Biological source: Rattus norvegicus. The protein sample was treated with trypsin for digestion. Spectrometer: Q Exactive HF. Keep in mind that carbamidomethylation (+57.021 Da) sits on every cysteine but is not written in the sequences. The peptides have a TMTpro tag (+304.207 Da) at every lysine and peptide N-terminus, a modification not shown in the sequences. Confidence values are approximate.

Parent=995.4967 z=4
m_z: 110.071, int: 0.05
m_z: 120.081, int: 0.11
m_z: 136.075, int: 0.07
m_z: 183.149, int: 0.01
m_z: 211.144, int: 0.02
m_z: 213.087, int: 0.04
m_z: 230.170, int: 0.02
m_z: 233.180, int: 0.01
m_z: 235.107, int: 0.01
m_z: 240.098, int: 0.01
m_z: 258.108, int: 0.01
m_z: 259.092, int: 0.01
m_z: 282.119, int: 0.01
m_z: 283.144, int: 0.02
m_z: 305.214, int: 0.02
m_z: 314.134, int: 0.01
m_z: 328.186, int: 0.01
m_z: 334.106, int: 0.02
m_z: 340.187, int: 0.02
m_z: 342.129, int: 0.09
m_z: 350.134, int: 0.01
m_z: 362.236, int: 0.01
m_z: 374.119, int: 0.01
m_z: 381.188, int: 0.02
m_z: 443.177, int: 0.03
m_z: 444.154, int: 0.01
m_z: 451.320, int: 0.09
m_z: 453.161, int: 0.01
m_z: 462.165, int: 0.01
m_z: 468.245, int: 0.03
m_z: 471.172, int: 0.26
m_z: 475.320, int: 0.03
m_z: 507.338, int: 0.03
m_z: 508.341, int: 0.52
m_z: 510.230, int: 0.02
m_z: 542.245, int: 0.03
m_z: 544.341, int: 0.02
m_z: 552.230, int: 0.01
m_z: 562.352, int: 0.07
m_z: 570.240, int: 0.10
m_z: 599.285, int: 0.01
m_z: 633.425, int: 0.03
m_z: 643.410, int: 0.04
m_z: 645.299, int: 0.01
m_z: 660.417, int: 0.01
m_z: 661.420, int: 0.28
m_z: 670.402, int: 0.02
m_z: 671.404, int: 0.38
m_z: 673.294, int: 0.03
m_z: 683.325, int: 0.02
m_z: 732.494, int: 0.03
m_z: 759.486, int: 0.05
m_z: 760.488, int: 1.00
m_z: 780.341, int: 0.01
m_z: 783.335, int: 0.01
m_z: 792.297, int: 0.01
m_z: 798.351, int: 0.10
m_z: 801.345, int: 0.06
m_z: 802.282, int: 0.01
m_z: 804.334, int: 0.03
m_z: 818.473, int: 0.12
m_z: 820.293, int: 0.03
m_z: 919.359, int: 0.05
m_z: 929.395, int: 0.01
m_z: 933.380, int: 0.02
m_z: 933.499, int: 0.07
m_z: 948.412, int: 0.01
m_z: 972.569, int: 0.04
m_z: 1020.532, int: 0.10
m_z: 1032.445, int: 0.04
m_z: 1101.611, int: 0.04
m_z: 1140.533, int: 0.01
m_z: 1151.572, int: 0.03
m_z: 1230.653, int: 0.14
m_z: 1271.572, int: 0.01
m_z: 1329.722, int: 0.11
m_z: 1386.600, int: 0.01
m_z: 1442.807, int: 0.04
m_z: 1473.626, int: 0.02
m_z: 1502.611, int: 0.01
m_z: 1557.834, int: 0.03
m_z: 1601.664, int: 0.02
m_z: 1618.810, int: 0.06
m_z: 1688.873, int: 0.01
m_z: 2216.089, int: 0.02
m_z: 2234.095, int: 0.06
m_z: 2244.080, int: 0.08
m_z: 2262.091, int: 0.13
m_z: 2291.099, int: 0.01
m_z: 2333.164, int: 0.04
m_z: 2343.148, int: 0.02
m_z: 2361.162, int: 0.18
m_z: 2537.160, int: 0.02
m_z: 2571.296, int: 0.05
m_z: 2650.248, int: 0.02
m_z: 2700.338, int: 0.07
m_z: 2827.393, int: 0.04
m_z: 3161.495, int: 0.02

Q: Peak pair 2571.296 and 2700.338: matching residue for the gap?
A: Measured gap 129.042 versus residue mass 129.043: a match to glutamate (E).

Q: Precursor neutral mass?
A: Taking the proton mass 1.00728 off the m/z and then multiplying by 4 gives 3977.958 Da.

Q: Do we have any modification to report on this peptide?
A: Modifications to report: none.

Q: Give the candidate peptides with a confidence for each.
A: GLSVVPDEEVIDMYEGSHVPLEQMSDFYGK
Certainty: confident

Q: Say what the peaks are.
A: 451.320 (y1), 508.341 (y2), 671.404 (y3), 818.473 (y4), 933.499 (y5), 1020.532 (y6), 1151.572 (y7), 1618.810 (y11), 2291.099 (y17), 2537.160 (y19), 2650.248 (y20), 362.236 (b1), 475.320 (b2), 562.352 (b3), 661.420 (b4), 760.488 (b5), 972.569 (b7), 1101.611 (b8), 1230.653 (b9), 1329.722 (b10), 1442.807 (b11), 1557.834 (b12), 1688.873 (b13), 2262.091 (b18), 2361.162 (b19), 2571.296 (b21), 2700.338 (b22), 3161.495 (b26), 544.341 (b3-H2O), 643.410 (b4-H2O), 2244.080 (b18-H2O), 2343.148 (b19-H2O), 633.425 (a4), 732.494 (a5), 2234.095 (a18), 2333.164 (a19), 183.149 (internal-PL-CO), 211.144 (internal-PL), 213.087 (internal-PD), 240.098 (internal-EQ-H2O), 258.108 (internal-EQ), 259.092 (internal-EE), 282.119 (internal-GSH), 328.186 (internal-VID), 334.106 (internal-MSD), 340.187 (internal-PLE), 342.129 (internal-PDE), 350.134 (internal-YEG), 374.119 (internal-DEE), 381.188 (internal-GSHV), 462.165 (internal-QMSD), 468.245 (internal-PLEQ), 471.172 (internal-PDEE), 570.240 (internal-PDEEV), 599.285 (internal-PLEQM), 683.325 (internal-PDEEVI), 110.071 (imm(H)), 120.081 (imm(F)), 136.075 (imm(Y)), 305.214 (whole tag)

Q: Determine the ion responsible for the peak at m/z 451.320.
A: Peak at m/z 451.320, assigned y1: the last residue (K), charge 1+.

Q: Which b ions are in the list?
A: b1, b2, b3, b4, b5, b7, b8, b9, b10, b11, b12, b13, b18, b19, b21, b22 and b26.

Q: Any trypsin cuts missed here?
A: None were missed.